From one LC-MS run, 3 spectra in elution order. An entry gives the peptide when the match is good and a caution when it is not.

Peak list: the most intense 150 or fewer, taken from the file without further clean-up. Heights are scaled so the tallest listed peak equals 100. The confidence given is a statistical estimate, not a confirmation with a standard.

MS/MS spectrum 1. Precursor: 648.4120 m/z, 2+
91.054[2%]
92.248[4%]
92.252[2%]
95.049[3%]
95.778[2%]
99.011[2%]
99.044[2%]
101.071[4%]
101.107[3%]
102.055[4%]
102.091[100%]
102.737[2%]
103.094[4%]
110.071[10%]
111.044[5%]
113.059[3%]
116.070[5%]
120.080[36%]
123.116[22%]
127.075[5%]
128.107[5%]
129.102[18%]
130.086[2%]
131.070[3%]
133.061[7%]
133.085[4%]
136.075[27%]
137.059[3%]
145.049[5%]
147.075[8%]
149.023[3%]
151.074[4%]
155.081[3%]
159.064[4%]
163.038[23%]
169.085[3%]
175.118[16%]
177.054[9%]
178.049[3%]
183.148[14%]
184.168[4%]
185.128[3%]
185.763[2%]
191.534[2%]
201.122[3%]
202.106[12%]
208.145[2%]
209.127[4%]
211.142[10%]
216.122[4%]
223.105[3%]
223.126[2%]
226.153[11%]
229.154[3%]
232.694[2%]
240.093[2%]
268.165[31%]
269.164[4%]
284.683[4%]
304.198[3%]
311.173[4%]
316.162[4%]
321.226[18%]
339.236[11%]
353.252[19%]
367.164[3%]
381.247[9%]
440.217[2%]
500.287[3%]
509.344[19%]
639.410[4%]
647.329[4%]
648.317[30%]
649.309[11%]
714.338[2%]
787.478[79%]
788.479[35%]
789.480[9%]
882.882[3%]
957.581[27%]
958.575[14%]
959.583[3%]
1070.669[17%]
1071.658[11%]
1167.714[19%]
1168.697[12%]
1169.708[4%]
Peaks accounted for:
175.12: y1
787.48: y7
957.58: y9
1070.67: y10
1167.71: y11
226.15: b2
339.24: b3
509.34: b5
208.15: b2-H2O
209.13: b2-NH3
321.23: b3-H2O
101.11: a1
639.41: p-H2O++
268.17: internal PLG
316.16: internal PAF
381.25: internal PLGI
500.29: internal PAFLA
120.08: imm. F
788.48: y7 13C
789.48: y7 13C2
Best hit: KPLGIPAFLAIR
Probability correct: 0.70
Other possibilities: KPIGIPAFLAIR (prob. 0.20)
The I/L forms fit the peaks equally well.

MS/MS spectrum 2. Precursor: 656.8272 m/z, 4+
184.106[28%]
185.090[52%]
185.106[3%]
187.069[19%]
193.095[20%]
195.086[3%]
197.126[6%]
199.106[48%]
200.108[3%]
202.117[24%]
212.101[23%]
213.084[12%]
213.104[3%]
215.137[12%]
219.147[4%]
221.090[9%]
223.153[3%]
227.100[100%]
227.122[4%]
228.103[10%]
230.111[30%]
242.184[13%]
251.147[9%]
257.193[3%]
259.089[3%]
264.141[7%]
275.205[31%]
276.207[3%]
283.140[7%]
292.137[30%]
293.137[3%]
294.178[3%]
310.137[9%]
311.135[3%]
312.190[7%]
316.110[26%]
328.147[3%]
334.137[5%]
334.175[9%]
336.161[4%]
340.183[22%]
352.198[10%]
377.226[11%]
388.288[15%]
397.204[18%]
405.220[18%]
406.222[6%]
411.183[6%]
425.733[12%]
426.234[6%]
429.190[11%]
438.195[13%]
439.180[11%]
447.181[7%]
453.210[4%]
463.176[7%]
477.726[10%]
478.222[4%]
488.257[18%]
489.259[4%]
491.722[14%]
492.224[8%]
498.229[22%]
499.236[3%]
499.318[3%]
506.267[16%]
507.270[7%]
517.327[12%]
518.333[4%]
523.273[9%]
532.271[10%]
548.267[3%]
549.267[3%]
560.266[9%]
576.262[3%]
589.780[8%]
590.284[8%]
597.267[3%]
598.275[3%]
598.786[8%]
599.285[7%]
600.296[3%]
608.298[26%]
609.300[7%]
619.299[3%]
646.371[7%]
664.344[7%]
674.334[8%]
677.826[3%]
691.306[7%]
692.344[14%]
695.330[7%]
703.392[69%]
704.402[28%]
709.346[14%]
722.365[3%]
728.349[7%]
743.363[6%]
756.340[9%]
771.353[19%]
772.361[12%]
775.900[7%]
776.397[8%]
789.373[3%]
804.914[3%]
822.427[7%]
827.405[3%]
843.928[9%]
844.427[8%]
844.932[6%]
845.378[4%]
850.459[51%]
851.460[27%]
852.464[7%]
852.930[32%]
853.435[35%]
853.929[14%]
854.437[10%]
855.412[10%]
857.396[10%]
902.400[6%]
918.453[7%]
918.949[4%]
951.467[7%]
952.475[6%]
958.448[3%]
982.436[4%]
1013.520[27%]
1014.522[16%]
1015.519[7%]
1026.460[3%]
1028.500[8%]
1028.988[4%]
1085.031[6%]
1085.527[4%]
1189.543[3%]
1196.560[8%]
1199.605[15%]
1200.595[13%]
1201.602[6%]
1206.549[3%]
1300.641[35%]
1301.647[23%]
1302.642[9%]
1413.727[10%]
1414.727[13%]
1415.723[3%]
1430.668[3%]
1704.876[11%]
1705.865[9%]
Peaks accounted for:
275.21: y2
388.29: y3
517.33: y4
646.37: y5
703.39: y6
352.20: y6++
850.46: y7
425.73: y7++
1013.52: y8
1199.61: y9
600.30: y9++
1300.64: y10
1413.73: y11
775.90: y12++
852.93: y14++
918.45: y15++
1028.50: y17++
1085.03: y18++
230.11: b2
789.37: b7
257.19: y2-H2O
499.32: y4-H2O
843.93: y14-H2O++
212.10: b2-H2O
213.08: b2-NH3
310.14: b3-NH3
438.20: b4-H2O
439.18: b4-NH3
608.30: b6-H2O
771.35: b7-H2O
902.40: b8-H2O
597.27: b11-H2O++
202.12: a2
292.14: internal PGH
316.11: internal GEE
328.15: internal TPE
334.14: internal FGE
334.18: internal IGY
340.18: internal PEI
397.20: internal PEIG
405.22: internal PGHL
429.19: internal GEEL
463.18: internal FGEE
506.27: internal PGHLT
560.27: internal PEIGY
691.31: internal PEIGYM
692.34: internal PGHLTW
213.10: b2-H2O 13C
276.21: y2 13C
406.22: internal PGHL 13C
426.23: y7++ 13C
507.27: internal PGHLT 13C
518.33: y4 13C
609.30: b6-H2O 13C
772.36: b7-H2O 13C
776.40: y12++ 13C
844.43: y14-H2O++ 13C
844.93: y14-H2O++ 13C2
851.46: y7 13C
852.46: y7 13C2
853.44: y14++ 13C
918.95: y15++ 13C
1014.52: y8 13C
1015.52: y8 13C2
1085.53: y18++ 13C
1301.65: y10 13C
1302.64: y10 13C2
1414.73: y11 13C
1415.72: y11 13C2
Best hit: QTPEIGYMPGHLTWYFGEELKK
Probability correct: 0.99
Other possibilities: -
Modified residues: none; Error: +0.6 ppm; Backbone bonds with an ion: 16 of 21

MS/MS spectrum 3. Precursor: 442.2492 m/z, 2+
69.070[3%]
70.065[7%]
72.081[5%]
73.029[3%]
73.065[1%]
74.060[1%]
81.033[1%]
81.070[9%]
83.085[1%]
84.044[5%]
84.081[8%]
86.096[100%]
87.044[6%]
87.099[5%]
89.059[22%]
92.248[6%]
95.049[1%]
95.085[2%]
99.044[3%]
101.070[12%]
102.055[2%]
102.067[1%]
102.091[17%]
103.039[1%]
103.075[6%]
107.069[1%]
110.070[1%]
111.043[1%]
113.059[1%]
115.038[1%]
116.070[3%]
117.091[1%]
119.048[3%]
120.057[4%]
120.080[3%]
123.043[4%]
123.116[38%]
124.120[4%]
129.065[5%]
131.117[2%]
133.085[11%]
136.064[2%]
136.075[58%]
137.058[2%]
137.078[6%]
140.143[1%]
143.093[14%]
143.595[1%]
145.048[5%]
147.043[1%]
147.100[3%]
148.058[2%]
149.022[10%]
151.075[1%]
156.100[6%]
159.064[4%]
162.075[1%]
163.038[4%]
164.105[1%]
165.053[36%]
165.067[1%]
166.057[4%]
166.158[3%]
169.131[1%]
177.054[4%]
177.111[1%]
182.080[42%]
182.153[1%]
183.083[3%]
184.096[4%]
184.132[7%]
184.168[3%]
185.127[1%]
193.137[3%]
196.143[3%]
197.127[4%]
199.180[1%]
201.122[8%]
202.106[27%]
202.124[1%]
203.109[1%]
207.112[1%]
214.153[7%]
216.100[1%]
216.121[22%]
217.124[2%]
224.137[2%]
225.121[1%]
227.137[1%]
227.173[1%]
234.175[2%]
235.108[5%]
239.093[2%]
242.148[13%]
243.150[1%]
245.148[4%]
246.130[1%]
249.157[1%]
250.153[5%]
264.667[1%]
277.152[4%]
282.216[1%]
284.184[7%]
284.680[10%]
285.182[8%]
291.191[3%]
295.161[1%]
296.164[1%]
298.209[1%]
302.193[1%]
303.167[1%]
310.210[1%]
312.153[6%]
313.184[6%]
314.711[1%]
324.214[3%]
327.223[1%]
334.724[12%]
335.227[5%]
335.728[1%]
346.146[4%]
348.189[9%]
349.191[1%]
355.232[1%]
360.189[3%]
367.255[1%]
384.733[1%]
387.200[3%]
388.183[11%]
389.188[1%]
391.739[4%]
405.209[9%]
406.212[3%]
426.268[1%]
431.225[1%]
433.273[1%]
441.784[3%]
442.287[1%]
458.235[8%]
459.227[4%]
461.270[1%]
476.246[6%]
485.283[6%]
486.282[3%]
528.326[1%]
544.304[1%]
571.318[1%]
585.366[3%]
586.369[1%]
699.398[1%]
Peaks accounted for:
182.08: y1
295.16: y2
242.15: b2
405.21: b3
476.25: b4
277.15: y2-H2O
461.27: y4-H2O
224.14: b2-H2O
225.12: b2-NH3
387.20: b3-H2O
388.18: b3-NH3
458.24: b4-H2O
571.32: b5-H2O
101.07: a1
214.15: a2
298.21: internal ALL
348.19: internal LYA
84.04: imm. Q-NH3
86.10: imm. L/I
136.08: imm. Y
87.10: imm. L/I 13C
137.08: imm. Y 13C
183.08: y1 13C
243.15: b2 13C
349.19: internal LYA 13C
389.19: b3-NH3 13C
406.21: b3 13C
Best hit: QLYALLY
Probability correct: 0.95
Other possibilities: -
Modified residues: none; Error: -1.4 ppm; Backbone bonds with an ion: 5 of 6

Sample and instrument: Protease: trypsin. Fragmentation used: HCD.